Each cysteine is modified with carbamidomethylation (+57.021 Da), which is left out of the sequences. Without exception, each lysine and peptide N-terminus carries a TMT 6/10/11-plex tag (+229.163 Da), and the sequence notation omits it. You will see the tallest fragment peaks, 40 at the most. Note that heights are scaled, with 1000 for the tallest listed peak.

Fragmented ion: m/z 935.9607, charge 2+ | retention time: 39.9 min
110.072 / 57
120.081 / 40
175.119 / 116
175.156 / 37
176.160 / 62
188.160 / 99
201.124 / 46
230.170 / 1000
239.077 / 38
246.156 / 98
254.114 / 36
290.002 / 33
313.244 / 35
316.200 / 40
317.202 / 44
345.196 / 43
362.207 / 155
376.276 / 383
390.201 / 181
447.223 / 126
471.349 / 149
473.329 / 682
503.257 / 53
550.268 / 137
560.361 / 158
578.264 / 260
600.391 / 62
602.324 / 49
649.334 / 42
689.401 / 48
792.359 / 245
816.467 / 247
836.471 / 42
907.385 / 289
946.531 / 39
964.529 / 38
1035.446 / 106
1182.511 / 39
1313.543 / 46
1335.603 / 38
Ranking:
- CGMVDDQFESPK, confident, 99%
Modified residues: only the fixed ones
Precursor mass error: +3.3 ppm
Share of listed intensity explained: 72%
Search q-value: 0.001
Observed mass: 1869.907 Da
Order not shown by the fragments: V4-D5
Fragment matches: 120.08 is immonium F; 230.17 is intact tag; 362.21 is a1+; 376.28 is y1+; 390.20 is b1+; 447.22 is b2+; 473.33 is y2+; 550.27 is a3+; 560.36 is y3+; 578.26 is b3+; 689.40 is y4+; 792.36 is b5+; 836.47 is y5+; 907.39 is b6+; 964.53 is y6+; 1035.45 is b7+; 1182.51 is b8+

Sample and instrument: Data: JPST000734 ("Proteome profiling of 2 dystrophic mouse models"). The specimen is from Mus musculus. Sample conditions: strain: C57BL/6 background; material: tibialis anterior muscle; health: mixed: healthy and Duchenne muscular dystrophy models; time: 80 weeks of age; multiplexed genotypes: wild type, mdx, mdx52 (3 mice each); fraction: IEF fraction 22. Digest: trypsin. Instrument: Q Exactive; fragmentation: HCD.